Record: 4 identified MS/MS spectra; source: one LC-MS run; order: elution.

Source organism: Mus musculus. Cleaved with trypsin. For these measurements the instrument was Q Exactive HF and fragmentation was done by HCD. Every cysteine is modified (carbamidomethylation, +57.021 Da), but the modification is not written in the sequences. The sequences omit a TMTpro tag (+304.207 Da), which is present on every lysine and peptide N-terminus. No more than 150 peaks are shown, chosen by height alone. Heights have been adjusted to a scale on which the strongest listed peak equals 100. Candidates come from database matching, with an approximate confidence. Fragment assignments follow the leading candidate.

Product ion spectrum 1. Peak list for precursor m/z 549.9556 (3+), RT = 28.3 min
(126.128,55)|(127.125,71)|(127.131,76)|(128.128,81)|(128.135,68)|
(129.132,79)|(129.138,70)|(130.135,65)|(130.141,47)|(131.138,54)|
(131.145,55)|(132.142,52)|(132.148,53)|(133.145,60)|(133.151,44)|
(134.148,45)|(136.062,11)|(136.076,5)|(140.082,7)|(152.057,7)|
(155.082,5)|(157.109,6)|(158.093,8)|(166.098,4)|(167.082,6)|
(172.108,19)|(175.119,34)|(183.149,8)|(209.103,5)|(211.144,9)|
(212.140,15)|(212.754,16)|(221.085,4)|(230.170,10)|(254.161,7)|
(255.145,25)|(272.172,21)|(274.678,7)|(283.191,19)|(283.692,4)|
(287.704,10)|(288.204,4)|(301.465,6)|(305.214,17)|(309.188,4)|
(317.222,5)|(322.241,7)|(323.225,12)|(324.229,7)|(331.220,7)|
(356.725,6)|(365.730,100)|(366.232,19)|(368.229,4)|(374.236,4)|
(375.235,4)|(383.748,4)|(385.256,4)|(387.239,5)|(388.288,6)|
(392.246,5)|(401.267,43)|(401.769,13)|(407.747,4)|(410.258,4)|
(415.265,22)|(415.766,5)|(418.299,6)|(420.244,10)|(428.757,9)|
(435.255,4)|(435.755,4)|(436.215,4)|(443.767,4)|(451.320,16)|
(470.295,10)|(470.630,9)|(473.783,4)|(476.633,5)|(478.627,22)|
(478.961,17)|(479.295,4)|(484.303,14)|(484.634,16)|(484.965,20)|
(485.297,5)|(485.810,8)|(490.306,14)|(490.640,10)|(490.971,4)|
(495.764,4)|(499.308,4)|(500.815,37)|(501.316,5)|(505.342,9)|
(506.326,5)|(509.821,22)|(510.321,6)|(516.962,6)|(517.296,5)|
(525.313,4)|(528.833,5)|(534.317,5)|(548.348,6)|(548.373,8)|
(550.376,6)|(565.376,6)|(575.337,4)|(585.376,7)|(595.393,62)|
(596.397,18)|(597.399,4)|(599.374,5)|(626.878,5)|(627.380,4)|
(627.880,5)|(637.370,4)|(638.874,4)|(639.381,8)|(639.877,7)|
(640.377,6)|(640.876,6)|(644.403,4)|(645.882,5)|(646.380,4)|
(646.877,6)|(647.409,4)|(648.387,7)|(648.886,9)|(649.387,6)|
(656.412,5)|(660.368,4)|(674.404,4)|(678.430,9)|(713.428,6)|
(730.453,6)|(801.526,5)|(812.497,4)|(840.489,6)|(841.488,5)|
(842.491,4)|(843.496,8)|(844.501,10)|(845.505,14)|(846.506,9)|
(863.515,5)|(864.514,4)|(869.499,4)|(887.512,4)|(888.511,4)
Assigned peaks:
- 126.128: reporter
- 127.125: reporter
- 127.131: reporter
- 128.128: reporter
- 128.135: reporter
- 129.132: reporter
- 129.138: reporter
- 130.135: reporter
- 130.141: reporter
- 131.138: reporter
- 131.145: reporter
- 132.142: reporter
- 132.148: reporter
- 133.145: reporter
- 133.151: reporter
- 134.148: reporter
- 157.109: y1-H2O
- 158.093: y1-NH3
- 175.119: y1
- 254.161: y2-H2O
- 255.145: y2-NH3
- 272.172: y2
- 274.678: b2^2
- 305.214: whole tag
- 309.188: b3-H3PO4^2
- 368.229: y3-NH3
- 385.256: y3
- 387.239: b4-H3PO4^2
- 392.246: b1
- 516.962: parent-H3PO4^3
- 517.296: parent-H3PO4^3 isotope
- 548.348: b2
- 595.393: y5
- 596.397: y5 isotope
- 597.399: y5 2nd isotope
- 678.430: y6-H3PO4
Proposed peptides:
1. SRS(+79.97)RT(+79.97)PLLPR picked at isotope +1 (prob. 95%)

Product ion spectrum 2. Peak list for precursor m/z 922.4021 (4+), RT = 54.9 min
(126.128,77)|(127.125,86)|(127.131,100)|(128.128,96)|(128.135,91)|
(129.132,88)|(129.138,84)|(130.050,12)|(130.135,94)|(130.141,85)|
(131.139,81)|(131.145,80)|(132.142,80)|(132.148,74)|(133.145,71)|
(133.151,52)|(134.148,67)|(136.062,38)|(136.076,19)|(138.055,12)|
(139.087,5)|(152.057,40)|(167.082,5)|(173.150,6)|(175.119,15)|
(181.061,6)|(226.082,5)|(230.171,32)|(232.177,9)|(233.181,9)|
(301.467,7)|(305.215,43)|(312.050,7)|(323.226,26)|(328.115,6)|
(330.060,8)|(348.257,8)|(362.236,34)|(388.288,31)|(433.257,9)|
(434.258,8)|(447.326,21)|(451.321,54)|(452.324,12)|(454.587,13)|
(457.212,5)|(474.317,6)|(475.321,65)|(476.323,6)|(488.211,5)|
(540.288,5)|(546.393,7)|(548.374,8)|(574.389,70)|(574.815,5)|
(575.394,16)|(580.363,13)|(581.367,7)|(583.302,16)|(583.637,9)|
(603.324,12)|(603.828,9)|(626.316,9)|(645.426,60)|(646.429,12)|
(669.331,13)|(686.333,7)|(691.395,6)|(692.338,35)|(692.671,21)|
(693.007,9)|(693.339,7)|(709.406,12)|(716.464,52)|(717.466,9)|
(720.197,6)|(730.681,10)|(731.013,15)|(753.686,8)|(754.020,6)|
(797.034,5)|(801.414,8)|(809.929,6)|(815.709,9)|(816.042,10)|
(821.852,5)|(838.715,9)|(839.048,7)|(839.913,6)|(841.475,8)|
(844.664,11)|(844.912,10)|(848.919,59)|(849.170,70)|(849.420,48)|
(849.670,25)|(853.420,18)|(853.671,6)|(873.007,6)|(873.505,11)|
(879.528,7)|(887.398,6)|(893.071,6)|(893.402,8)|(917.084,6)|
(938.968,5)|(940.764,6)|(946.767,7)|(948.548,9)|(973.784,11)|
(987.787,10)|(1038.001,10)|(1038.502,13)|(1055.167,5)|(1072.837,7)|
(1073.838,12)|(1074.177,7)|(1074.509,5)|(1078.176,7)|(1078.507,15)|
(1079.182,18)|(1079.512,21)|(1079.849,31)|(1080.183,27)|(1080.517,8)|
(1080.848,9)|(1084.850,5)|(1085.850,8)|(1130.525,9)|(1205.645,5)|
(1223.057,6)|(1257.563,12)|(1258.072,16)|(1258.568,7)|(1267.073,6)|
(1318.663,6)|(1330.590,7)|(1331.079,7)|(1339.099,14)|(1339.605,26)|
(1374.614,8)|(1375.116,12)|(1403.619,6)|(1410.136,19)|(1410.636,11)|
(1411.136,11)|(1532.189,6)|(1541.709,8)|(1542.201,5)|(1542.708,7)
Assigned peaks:
- 126.128: reporter
- 127.125: reporter
- 127.131: reporter
- 128.128: reporter
- 128.135: reporter
- 129.132: reporter
- 129.138: reporter
- 130.135: reporter
- 130.141: reporter
- 131.139: reporter
- 131.145: reporter
- 132.142: reporter
- 132.148: reporter
- 133.145: reporter
- 133.151: reporter
- 134.148: reporter
- 136.076: imm Y
- 305.215: whole tag
- 362.236: b1
- 433.257: y4^2
- 447.326: a2
- 451.321: y1
- 452.324: y1 isotope
- 454.587: y9^3
- 475.321: b2
- 476.323: b2 isotope
- 540.288: y11^3
- 546.393: a3
- 574.389: b3
- 574.815: y7^2
- 575.394: b3 isotope
- 580.363: y2
- 581.367: y2 isotope
- 583.302: y12^3
- 583.637: y12^3 isotope
- 603.324: y8^2
- 603.828: y8^2 isotope
- 626.316: y13^3
- 645.426: b4
- 646.429: b4 isotope
- 669.331: y14^3
- 691.395: y3-H2O
- 709.406: y3
- 716.464: b5
- 717.466: b5 isotope
- 801.414: y11-NH3^2
- 809.929: y11^2
- 879.528: b6
- 938.968: y13^2
- 948.548: b7-H3PO4
- 1038.001: y15-H3PO4^2
- 1038.502: y15-H3PO4^2 isotope
- 1205.645: y8
Proposed peptides:
1. GLVAAYS(+79.97)GES(+79.97)DS(+79.97)EEEQERGGPEREEK (prob. 95%)

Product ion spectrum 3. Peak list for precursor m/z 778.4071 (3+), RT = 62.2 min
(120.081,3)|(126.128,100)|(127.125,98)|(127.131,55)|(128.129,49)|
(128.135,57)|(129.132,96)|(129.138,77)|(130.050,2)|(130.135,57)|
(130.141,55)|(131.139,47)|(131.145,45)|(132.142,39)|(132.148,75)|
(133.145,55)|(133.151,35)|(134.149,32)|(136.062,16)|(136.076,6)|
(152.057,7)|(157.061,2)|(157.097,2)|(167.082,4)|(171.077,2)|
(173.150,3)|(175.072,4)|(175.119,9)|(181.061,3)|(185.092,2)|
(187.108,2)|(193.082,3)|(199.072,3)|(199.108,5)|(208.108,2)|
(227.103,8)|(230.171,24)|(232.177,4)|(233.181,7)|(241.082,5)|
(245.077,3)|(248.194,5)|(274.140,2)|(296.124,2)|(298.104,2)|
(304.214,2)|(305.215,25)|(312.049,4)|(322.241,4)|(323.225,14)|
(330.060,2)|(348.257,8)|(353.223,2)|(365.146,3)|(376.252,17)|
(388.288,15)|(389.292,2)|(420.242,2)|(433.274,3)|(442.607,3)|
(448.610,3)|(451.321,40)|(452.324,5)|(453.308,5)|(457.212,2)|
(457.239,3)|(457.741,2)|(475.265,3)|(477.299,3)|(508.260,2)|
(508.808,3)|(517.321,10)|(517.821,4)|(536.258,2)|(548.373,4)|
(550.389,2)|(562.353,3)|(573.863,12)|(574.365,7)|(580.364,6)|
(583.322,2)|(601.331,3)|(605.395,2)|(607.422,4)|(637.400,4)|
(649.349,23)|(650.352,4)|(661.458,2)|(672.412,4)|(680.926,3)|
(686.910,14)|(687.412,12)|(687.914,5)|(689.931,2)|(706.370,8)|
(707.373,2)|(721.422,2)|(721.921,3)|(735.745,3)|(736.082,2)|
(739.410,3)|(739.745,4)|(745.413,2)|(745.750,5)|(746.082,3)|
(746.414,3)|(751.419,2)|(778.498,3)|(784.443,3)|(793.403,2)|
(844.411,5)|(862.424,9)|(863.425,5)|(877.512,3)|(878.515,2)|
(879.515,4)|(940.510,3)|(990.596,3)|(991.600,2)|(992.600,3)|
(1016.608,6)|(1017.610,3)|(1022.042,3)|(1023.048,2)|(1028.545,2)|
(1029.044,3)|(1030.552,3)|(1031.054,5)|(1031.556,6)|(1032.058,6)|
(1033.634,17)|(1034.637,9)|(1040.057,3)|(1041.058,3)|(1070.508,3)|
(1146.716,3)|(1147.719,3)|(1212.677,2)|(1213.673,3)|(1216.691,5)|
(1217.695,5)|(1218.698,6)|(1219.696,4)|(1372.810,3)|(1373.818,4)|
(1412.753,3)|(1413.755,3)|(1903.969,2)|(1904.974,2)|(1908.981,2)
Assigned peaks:
- 126.128: reporter
- 127.125: reporter
- 127.131: reporter
- 128.129: reporter
- 128.135: reporter
- 129.132: reporter
- 129.138: reporter
- 130.135: reporter
- 130.141: reporter
- 131.139: reporter
- 131.145: reporter
- 132.142: reporter
- 132.148: reporter
- 133.145: reporter
- 133.151: reporter
- 134.149: reporter
- 304.214: y2^2
- 305.215: whole tag
- 348.257: a1
- 376.252: b1
- 451.321: y1
- 452.324: y1 isotope
- 477.299: b2
- 508.808: y6-NH3^2
- 517.321: y6^2
- 517.821: y6^2 isotope
- 573.863: y7^2
- 574.365: y7^2 isotope
- 583.322: int. PSLER
- 607.422: y2
- 649.349: b4
- 650.352: b4 isotope
- 686.910: y9^2
- 687.412: y9^2 isotope
- 687.914: y9^2 2nd isotope
- 706.370: b5
- 707.373: b5 isotope
- 721.422: y10-H3PO4^2
- 721.921: y10-H3PO4^2 isotope
- 745.413: parent-H3PO4^3
- 745.750: parent-H3PO4^3 isotope
- 746.082: parent-H3PO4^3 2nd isotope
- 746.414: parent-H3PO4^3 3rd isotope
- 793.403: b6
- 862.424: b7-H3PO4
- 863.425: b7-H3PO4 isotope
- 1016.608: y6-NH3
- 1017.610: y6-NH3 isotope
- 1033.634: y6
- 1034.637: y6 isotope
- 1146.716: y7
- 1147.719: y7 isotope
- 1372.810: y9
- 1373.818: y9 isotope
Proposed peptides:
1. ATGDGSS(+79.97)PELPSLERK picked at isotope +1 (prob. 95%)

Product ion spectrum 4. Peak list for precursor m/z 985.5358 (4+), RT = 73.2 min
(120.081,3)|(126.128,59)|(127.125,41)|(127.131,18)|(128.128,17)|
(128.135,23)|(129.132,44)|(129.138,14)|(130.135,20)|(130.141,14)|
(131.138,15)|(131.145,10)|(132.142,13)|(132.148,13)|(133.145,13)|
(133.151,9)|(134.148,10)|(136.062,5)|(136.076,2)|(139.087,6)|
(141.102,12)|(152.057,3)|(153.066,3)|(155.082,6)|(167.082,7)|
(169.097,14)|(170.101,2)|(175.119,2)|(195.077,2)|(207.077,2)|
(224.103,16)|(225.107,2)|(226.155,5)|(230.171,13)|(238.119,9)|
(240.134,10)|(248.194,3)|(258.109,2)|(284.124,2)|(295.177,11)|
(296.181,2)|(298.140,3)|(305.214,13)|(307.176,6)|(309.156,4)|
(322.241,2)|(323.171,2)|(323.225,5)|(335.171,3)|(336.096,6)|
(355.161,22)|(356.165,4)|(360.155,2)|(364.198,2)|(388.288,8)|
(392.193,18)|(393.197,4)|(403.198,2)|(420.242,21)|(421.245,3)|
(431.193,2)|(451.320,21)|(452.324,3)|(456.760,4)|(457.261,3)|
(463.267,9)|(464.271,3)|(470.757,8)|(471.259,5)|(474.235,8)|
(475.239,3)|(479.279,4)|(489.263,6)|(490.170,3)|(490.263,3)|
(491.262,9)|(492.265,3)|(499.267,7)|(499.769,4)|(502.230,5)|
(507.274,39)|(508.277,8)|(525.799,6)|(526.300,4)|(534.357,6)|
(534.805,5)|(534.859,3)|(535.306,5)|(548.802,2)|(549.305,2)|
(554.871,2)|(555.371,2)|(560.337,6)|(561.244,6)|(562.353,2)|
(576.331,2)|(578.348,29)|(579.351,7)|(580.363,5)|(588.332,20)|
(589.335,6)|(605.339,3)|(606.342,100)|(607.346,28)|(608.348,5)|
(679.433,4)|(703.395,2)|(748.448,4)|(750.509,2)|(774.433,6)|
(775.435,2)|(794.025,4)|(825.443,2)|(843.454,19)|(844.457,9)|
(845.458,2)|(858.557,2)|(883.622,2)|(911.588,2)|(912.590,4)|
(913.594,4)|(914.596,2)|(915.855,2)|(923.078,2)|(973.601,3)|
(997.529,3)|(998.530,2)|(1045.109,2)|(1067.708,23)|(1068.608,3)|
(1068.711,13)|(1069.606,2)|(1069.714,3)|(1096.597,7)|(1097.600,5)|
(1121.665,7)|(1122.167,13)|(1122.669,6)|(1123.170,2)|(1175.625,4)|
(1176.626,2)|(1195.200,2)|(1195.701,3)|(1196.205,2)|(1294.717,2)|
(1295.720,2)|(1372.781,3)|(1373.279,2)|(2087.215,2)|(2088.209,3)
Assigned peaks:
- 120.081: imm F
- 126.128: reporter
- 127.125: reporter
- 127.131: reporter
- 128.128: reporter
- 128.135: reporter
- 129.132: reporter
- 129.138: reporter
- 130.135: reporter
- 130.141: reporter
- 131.138: reporter
- 131.145: reporter
- 132.142: reporter
- 132.148: reporter
- 133.145: reporter
- 133.151: reporter
- 134.148: reporter
- 141.102: int. PA-CO
- 155.082: int. PG
- 169.097: int. PA
- 170.101: int. PA isotope
- 240.134: int. PAA
- 258.109: int. EQ
- 298.140: int. PAE
- 305.214: whole tag
- 336.096: int. PAS(+79.97)
- 355.161: int. PAAD
- 356.165: int. PAAD isotope
- 360.155: int. DFP
- 420.242: b1
- 421.245: b1 isotope
- 431.193: int. ADFP
- 451.320: y1
- 452.324: y1 isotope
- 479.279: a2
- 489.263: b2-H2O
- 490.170: int. PAS(+79.97)PG
- 490.263: b2-H2O isotope
- 502.230: int. PAADF
- 507.274: b2
- 508.277: b2 isotope
- 534.357: y4^2
- 534.859: y4^2 isotope
- 578.348: a3
- 579.351: a3 isotope
- 588.332: b3-H2O
- 589.335: b3-H2O isotope
- 606.342: b3
- 607.346: b3 isotope
- 608.348: b3 2nd isotope
- 703.395: b4
- 750.509: y5^2
- 774.433: b5
- 775.435: b5 isotope
- 794.025: y6^2
- 843.454: b6-H3PO4
- 844.457: b6-H3PO4 isotope
- 845.458: b6-H3PO4 2nd isotope
- 883.622: y2
- 997.529: b8-H3PO4
- 998.530: b8-H3PO4 isotope
- 1067.708: y4
- 1068.711: y4 isotope
- 1069.714: y4 2nd isotope
- 1096.597: b9-H3PO4
- 1097.600: b9-H3PO4 isotope
- 1121.665: y12^2
- 1122.167: y12^2 isotope
- 1122.669: y12^2 2nd isotope
- 1123.170: y12^2 3rd isotope
- 1195.200: y13^2
- 1195.701: y13^2 isotope
- 1196.205: y13^2 2nd isotope
Proposed peptides:
1. DSVPAS(+79.97)PGVPAADFPAETEQSKPSKK picked at isotope +2 (prob. 85%)
2. DSVPAS(+79.97)PGVPAADFPAETEQ(+0.98)SKPSKK picked at isotope +1 (prob. 15%)
The extra dalton could be deamidation or an isotope peak.